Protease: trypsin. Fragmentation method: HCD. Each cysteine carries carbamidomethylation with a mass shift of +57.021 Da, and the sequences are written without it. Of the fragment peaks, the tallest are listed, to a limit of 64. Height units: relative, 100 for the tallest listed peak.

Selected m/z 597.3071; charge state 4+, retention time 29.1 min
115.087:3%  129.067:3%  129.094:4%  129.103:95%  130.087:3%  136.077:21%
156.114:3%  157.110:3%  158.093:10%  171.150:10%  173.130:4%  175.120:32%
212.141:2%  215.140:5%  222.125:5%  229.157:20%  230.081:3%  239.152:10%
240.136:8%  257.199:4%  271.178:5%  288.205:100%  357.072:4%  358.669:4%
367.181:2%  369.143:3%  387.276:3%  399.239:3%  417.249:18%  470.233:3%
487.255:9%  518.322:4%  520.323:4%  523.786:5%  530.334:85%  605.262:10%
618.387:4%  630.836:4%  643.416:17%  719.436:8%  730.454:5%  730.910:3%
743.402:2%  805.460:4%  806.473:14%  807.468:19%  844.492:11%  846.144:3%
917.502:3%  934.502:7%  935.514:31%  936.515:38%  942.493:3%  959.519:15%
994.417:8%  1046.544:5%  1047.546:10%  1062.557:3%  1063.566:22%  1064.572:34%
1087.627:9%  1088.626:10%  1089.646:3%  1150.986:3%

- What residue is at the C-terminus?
  R (arginine).

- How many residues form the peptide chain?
  20 amino acid residues.

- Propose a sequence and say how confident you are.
  KKDDYM(+15.99)ESGTKKDNSILEIR
P(correct): 0.99

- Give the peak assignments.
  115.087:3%[?]  129.067:3%[?]  129.094:4%[?]  129.103:95%[b2++]  130.087:3%[?]  136.077:21%[immonium Y]
156.114:3%[?]  157.110:3%[y1-H2O]  158.093:10%[y1-NH3]  171.150:10%[?]  173.130:4%[?]  175.120:32%[y1]
212.141:2%[?]  215.140:5%[?]  222.125:5%[?]  229.157:20%[?]  230.081:3%[?]  239.152:10%[?]
240.136:8%[?]  257.199:4%[b2]  271.178:5%[y2-NH3]  288.205:100%[y2]  357.072:4%[?]  358.669:4%[?]
367.181:2%[?]  369.143:3%[?]  387.276:3%[?]  399.239:3%[y3-H2O]  417.249:18%[y3]  470.233:3%[b4-NH3]
487.255:9%[b4]  518.322:4%[?]  520.323:4%[?]  523.786:5%[?]  530.334:85%[y4]  605.262:10%[?]
618.387:4%[?]  630.836:4%[?]  643.416:17%[y5]  719.436:8%[?]  730.454:5%[y6]  730.910:3%[y13++]
743.402:2%[?]  805.460:4%[?]  806.473:14%[?]  807.468:19%[?]  844.492:11%[y7]  846.144:3%[?]
917.502:3%[?]  934.502:7%[?]  935.514:31%[?]  936.515:38%[?]  942.493:3%[y8-NH3]  959.519:15%[y8]
994.417:8%[?]  1046.544:5%[?]  1047.546:10%[?]  1062.557:3%[?]  1063.566:22%[?]  1064.572:34%[?]
1087.627:9%[y9]  1088.626:10%[y9 13C]  1089.646:3%[?]  1150.986:3%[?]

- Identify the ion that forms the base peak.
  m/z 288.205 corresponds to y2, i.e. the last 2 residues (IR), charge 1+.

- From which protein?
  Leucine-rich repeat transmembrane protein FLRT1 (FLRT1, Q9NZU1), residues 596 to 615.